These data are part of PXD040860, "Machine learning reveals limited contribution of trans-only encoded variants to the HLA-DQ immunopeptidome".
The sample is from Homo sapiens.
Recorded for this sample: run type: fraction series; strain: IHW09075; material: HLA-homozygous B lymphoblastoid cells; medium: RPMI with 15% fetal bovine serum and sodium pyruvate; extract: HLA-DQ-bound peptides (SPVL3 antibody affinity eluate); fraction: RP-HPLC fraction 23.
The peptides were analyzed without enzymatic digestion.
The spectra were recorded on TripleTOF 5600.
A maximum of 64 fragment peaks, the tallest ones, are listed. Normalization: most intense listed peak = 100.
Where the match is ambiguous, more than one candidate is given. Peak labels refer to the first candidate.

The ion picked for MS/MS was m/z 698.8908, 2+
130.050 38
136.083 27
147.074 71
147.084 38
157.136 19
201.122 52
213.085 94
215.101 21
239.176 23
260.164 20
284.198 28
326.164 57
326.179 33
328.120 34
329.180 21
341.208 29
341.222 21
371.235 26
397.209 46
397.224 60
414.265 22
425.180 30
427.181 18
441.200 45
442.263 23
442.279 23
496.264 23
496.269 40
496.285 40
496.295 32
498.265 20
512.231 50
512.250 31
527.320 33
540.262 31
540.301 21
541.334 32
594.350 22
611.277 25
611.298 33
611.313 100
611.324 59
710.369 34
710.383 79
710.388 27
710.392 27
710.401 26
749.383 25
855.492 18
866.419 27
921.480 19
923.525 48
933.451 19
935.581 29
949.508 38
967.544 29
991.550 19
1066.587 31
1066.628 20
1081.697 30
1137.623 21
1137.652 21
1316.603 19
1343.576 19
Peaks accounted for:
130.05  y1-NH3
147.07  y1
215.10  b2
260.16  y2
427.18  b4
540.26  b5
611.30  b6
710.37  b7
949.51  b10-H2O
967.54  b10
1066.59  b11
1137.62  b12
Putative peptide: VDPDLAVVTGVAIQ
Certainty: almost certain
Modified residues: none | Calculated mass: 1395.7609 Da | Error: +4.4 ppm | Bond coverage: 9 of 13 | Protein match: Heat shock 70 kDa protein 13 (HSPA13, P48723)